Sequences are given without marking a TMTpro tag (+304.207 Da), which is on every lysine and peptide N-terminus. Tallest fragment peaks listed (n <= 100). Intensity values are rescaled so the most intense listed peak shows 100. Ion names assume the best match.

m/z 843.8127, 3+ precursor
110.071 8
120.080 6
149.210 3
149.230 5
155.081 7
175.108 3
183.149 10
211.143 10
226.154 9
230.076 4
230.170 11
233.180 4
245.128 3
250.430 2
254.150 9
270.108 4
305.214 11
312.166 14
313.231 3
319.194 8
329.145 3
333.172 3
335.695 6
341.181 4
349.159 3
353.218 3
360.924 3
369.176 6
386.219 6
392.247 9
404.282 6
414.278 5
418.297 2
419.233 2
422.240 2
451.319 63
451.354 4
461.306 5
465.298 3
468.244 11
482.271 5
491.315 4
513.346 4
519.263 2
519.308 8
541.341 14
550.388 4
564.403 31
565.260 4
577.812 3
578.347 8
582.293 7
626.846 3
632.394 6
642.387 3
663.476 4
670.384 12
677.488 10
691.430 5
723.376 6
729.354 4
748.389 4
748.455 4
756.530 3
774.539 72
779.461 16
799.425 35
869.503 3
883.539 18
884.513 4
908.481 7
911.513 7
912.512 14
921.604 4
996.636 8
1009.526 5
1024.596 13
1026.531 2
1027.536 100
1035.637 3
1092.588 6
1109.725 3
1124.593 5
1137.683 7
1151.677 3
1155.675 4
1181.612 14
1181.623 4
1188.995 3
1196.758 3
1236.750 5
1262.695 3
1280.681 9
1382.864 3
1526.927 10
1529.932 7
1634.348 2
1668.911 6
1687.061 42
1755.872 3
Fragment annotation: 451.319 [y1] | 564.403 [y2] | 677.488 [y3] | 774.539 [y4] | 921.604 [y5] | 461.306 [y5(2+)] | 541.341 [b2] | 670.384 [b3] | 335.695 [b3(2+)] | 799.425 [b4] | 912.512 [b5] | 1027.536 [b6] | 1124.593 [b7] | 1181.612 [b8] | 1280.681 [b9] | 1755.872 [b13] | 756.530 [y4-H2O] | 1009.526 [b6-H2O] | 414.278 [a1] | 513.346 [a2] | 642.387 [a3] | 884.513 [a5] | 155.081 [internal PG] | 183.149 [internal PL-CO] | 211.143 [internal PL] | 230.076 [internal DN] | 245.128 [internal FP] | 254.150 [internal PGV] | 270.108 [internal DPG] | 329.145 [internal VDN] | 353.218 [internal PGVV] | 369.176 [internal DPGV] | 468.244 [internal PGVVD] | 110.071 [immonium H] | 120.080 [immonium F] | 305.214 [cleaved tag]
What it could be:
1. HVEELDPGVVDNFPLLK | 98%
PTMs: only the fixed ones
Monoisotopic mass: 2528.4136 Da
Cleavages seen: 13 of 16
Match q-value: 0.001
Precursor neutral mass: 2528.416 Da
Peptide ends: one end was not made by the enzyme
Order not shown by the fragments: H1-V2, V10-N12

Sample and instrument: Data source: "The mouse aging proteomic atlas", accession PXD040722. Species: Mus musculus. The protein sample was treated with trypsin for digestion. The spectra were recorded on Orbitrap Fusion Lumos.